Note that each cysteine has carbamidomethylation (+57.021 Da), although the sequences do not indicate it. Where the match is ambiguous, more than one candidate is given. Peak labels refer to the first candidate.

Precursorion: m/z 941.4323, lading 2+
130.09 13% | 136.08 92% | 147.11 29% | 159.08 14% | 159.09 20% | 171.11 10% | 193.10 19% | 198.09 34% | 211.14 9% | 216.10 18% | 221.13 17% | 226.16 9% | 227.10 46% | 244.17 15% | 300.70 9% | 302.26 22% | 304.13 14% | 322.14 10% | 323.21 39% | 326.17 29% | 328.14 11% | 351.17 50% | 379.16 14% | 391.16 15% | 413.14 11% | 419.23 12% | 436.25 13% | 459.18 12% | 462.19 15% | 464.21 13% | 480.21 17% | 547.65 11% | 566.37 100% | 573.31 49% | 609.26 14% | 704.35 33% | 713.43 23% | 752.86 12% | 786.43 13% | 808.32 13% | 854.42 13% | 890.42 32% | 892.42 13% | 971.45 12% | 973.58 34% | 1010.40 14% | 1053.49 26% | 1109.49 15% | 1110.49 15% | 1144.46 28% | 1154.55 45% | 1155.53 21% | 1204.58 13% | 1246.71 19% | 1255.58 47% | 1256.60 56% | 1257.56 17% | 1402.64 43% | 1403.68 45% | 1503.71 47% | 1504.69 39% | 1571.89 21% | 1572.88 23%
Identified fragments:
147.11 y1
436.25 y3
573.31 y4
704.35 y5
890.42 y6
1053.49 y7
1154.55 y8
1255.58 y9
1402.64 y10
1503.71 y11
159.08 b2
216.10 b3
379.16 b4
480.21 b5
130.09 y1-NH3
419.23 y3-NH3
198.09 b3-H2O
462.19 b5-H2O
609.26 b6-H2O
351.17 a4
304.13 int GYT-H2O
322.14 int GYT
459.18 int MHW[Trp->Kynurenin]
136.08 imm. Y
159.09 imm. W
Interpretation: ASGYTFTTYWMHW[Trp->Kynurenin]VK
Estimated confidence: good
Modifications: oxidation to kynurenine on W13
Chemical formula: C90H120N20O23S
Share of listed intensity explained: 46%
Source protein: ScFv 6H8 protein (scFv 6H8, Q7TQM2)
Residues: 24-38
Precursor neutral mass: 1880.850 Da
Residues whose order the peaks leave open: A1-S2, W13-V14

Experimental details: The sample analysed here came from Mus musculus. The proteins were cleaved with trypsin. MS/MS on Q Exactive HF, fragmentation by HCD.